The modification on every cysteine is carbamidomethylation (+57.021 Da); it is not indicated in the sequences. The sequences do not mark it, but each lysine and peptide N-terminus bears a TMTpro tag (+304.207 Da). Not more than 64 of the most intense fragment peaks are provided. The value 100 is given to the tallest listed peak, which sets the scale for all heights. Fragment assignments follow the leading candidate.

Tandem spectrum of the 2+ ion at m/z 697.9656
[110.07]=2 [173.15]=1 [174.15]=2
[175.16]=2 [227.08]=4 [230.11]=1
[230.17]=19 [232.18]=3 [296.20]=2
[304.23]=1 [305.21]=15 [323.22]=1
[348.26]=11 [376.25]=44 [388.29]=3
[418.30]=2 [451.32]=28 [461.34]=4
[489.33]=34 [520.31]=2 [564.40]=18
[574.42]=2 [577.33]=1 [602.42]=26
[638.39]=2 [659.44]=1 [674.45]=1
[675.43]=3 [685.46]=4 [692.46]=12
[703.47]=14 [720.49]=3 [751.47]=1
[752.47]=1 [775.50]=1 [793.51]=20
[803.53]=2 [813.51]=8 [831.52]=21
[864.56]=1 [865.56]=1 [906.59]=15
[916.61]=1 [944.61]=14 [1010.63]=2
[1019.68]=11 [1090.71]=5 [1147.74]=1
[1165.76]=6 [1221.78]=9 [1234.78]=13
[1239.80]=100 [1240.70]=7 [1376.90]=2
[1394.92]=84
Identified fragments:
* 451.32 = y1
* 564.40 = y2
* 692.46 = y3
* 793.51 = y4
* 906.59 = y5
* 1019.68 = y6
* 376.25 = b1
* 489.33 = b2
* 602.42 = b3
* 703.47 = b4
* 831.52 = b5
* 944.61 = b6
* 674.45 = y3-18
* 675.43 = y3-17
* 775.50 = y4-18
* 685.46 = b4-18
* 813.51 = b5-18
* 348.26 = a1
* 461.34 = a2
* 574.42 = a3
* 803.53 = a5
* 916.61 = a6
* 1394.92 = precursor
* 230.11 = internal TQ
* 305.21 = intact tag
Plausible peptides: {"AILTQIK": "very high, 99%"}
Mods: only the fixed ones
Theoretical neutral mass: 1393.9154 Da
Mass error: +0.9 ppm
Bond coverage: 6 of 6
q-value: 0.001
Neutral mass: 1393.917 Da

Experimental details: Cleaved with trypsin. The data come from Orbitrap Exploris 480. Fragment m/z values are singly charged equivalents where a charge could be assigned, and as recorded otherwise.